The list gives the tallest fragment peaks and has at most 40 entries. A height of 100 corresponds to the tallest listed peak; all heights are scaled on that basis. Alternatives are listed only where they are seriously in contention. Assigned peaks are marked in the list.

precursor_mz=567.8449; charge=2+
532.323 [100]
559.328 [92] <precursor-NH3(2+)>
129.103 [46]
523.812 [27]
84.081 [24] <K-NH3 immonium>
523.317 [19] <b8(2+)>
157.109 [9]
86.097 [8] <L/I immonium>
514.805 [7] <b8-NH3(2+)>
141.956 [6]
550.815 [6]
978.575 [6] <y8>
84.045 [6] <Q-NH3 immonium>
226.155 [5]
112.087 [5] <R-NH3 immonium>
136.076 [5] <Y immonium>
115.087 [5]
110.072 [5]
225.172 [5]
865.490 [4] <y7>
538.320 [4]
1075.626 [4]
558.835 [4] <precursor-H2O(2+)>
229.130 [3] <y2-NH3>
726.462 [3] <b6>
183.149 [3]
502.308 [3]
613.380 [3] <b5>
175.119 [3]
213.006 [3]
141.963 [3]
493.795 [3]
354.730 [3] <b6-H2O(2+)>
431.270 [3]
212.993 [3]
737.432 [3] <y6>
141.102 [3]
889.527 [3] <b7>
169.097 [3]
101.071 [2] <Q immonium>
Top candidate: RIQSKLYRA (very strong)
Mods: none | Chemical formula: C50H87N17O13 | Monoisotopic mass: 1133.6669 Da | Error: +7.3 ppm | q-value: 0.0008 | Organism: Homo sapiens | Order not shown by the fragments: S4-K5

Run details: The sample derives from Homo sapiens. Sample details: strain: HAP1; material: cultured cells; extract: HLA class I immunopeptides (W6/32 immunoprecipitation). Protease digestion: not performed. Run on Q Exactive HF, fragmented with HCD.